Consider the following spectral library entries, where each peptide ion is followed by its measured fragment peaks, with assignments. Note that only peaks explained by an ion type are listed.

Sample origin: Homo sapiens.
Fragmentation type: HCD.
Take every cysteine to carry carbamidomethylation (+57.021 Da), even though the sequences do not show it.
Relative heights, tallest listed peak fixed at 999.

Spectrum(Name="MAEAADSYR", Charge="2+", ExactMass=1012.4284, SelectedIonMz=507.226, ms2=[(136.0767,16,"Imm-Y"),(159.0777,11,"AD-CO internal"),(173.0932,71,"AE-CO internal"),(175.0911,703,"a2"),(175.1198,106,"y1"),(183.0776,13,"AE-H2O internal"),(187.0730,13,"AD internal"),(201.0883,151,"AE internal"),(203.0862,542,"b2"),(272.1264,73,"AEA internal"),(304.1338,12,"a3"),(321.1586,30,"y2-NH3"),(332.1294,223,"b3"),(338.1841,43,"y2"),(343.1625,14,"AEAA internal"),(403.1676,47,"b4"),(425.2171,405,"y3"),(432.6969,10,"y8-H2O²⁺"),(498.7121,14,"p-NH3²⁺"),(523.2198,14,"y4-NH3"),(540.2452,312,"y4"),(611.2822,509,"y5"),(682.3198,841,"y6"),(793.3527,158,"y7-H2O"),(811.3633,999,"y7"),(864.3887,11,"y8-H2O"),(865.3764,14,"y8-NH3"),(882.4011,719,"y8")])
ID confidence: almost certain, 99%

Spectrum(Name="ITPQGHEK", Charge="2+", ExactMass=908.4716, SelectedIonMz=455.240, ms2=[(110.0716,24,"Imm-H"),(129.1025,43,"y1-H2O"),(130.0862,20,"y1-NH3"),(147.1129,38,"y1"),(167.0929,10,"GH-CO internal"),(187.1444,416,"a2"),(195.0886,15,"GH internal"),(198.1245,14,"PQ-CO internal"),(215.1393,229,"b2"),(226.1189,53,"PQ internal"),(258.1449,28,"y2-H2O"),(267.1098,19,"HE internal"),(276.1556,32,"y2"),(283.1395,13,"PQG internal"),(306.1204,11,"GHE-H2O internal"),(324.1300,34,"GHE internal"),(339.1721,91,"y6-H2O²⁺"),(348.1775,876,"y6²⁺"),(389.6969,13,"y7-H2O²⁺"),(398.7018,90,"y7²⁺"),(413.2152,42,"y3"),(420.1995,86,"PQGH internal"),(446.2382,14,"p-H2O²⁺"),(470.2366,183,"y4"),(549.2426,135,"PQGHE internal"),(580.2838,33,"y5-H2O"),(581.2706,56,"y5-NH3"),(598.2954,97,"y5"),(677.3377,75,"y6-H2O"),(695.3477,999,"y6"),(796.3944,55,"y7")])
ID confidence: highly likely, 90%

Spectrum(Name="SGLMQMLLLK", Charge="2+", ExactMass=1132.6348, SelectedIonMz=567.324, ms2=[(117.0665,31,"a2"),(129.1026,201,"y1-H2O"),(130.0866,131,"y1-NH3"),(143.1185,112,"GL-CO internal"),(145.0610,105,"b2"),(147.1130,262,"y1"),(171.1136,35,"GL internal"),(217.1372,160,"LM-CO internal"),(227.1758,26,"LL internal"),(230.1498,58,"a3"),(242.1870,34,"y2-H2O"),(245.1319,102,"LM internal"),(258.1452,704,"b3"),(260.1063,242,"MQ internal"),(260.1976,238,"y2"),(358.2155,117,"MLL internal"),(373.1926,205,"LMQ internal"),(373.2818,258,"y3"),(389.1863,56,"b4"),(391.1484,129,"MQM internal"),(438.7562,77,"y7²⁺"),(486.3656,153,"y4"),(504.2299,127,"LMQM internal"),(517.2430,28,"b5"),(617.4064,412,"y5"),(728.4412,308,"y6-NH3"),(745.4658,820,"y6"),(876.5071,999,"y7"),(989.5897,86,"y8"),(1046.6040,31,"y9")])
ID confidence: almost certain, 99%

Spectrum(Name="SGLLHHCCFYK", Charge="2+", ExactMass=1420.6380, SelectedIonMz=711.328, ms2=[(110.0709,480,"Imm-H"),(120.0805,337,"Imm-F"),(129.1020,999,"y1-H2O"),(130.0862,406,"y1-NH3"),(133.0426,127,"Imm-C(cam)"),(136.0756,471,"Imm-Y"),(147.1125,605,"y1"),(251.1498,100,"LH internal"),(258.1442,337,"b3"),(275.1254,80,"HH internal"),(298.0977,108,"HC internal"),(310.1755,232,"y2"),(468.1379,58,"CCF internal"),(480.2906,60,"a5"),(508.2864,88,"b5"),(617.2759,103,"y4"),(777.3032,146,"y5"),(914.3600,232,"y6"),(1051.4186,133,"y7")])
ID confidence: almost certain, 99%